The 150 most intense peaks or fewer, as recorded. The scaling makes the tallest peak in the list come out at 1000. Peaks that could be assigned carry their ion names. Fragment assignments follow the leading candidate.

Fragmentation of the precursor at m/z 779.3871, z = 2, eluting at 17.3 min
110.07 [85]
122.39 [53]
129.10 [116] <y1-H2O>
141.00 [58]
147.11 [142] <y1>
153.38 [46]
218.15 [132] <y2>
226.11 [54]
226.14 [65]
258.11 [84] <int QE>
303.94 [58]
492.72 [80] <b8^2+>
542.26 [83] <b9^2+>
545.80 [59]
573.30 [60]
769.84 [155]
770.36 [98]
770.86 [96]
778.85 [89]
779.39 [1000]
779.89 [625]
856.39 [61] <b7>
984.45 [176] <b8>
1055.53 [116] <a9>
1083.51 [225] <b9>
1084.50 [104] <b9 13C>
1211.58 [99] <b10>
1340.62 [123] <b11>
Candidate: RQQGQEEQVQEAK - 0.99
Formula: C62H104N22O25 | Calculated mass: 1556.7543 Da | Intensity explained: 37% | Protein match: Ankyrin-1 (ANK1, P16157) | Residues: 1778-1790 | Species: Homo sapiens | Order taken from the database: R1-E7

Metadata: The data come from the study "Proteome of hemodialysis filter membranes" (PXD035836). Taxon: Homo sapiens. Recorded for this sample: material: hemodialysis membrane eluate; clinical group: end stage renal disease; treatment: hemodialysis; extract: chaotropic buffer elution; time: day 5; method: Orbitrap Exploris 480 with FAIMS. Proteolysis was carried out with trypsin. The fragments were produced by HCD.